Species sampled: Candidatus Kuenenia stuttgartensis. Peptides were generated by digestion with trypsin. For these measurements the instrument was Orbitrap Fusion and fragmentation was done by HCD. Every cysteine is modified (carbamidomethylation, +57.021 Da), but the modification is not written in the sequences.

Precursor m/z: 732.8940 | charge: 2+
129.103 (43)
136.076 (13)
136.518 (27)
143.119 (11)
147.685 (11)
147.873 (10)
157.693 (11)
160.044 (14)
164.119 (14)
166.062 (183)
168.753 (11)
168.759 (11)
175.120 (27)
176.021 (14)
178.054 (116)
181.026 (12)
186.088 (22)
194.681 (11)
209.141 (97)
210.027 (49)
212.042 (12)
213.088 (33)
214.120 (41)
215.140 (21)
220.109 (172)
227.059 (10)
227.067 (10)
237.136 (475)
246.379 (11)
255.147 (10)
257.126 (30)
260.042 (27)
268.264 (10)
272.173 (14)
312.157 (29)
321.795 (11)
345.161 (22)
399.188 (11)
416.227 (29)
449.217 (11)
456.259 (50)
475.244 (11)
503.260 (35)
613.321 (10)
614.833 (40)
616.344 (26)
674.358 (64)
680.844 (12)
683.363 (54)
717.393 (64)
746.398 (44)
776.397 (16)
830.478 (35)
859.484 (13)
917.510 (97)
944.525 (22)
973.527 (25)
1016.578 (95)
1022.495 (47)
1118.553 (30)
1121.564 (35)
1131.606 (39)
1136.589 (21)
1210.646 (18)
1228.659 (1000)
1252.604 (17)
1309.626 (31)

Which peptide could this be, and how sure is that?
VHPDVSLTISPGSR [99%]

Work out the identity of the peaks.
175.12 y1
209.14 a2
213.09 internal-PD
215.14 internal-LT
237.14 b2
312.16 internal-PDV
399.19 internal-PDVS
416.23 y4
449.22 b4
503.26 y5
613.32 internal-PDVSLT
614.83 y12++
616.34 y6
674.36 y13-H2O++
683.36 y13++
717.39 y7
830.48 y8
917.51 y9
944.53 b9-H2O
1016.58 y10
1131.61 y11
1210.65 y12-H2O
1228.66 y12

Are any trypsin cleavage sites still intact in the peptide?
None present.

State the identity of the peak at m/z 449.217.
Identity of m/z 449.217: b4 - the first 4 residues (VHPD), charge 1+.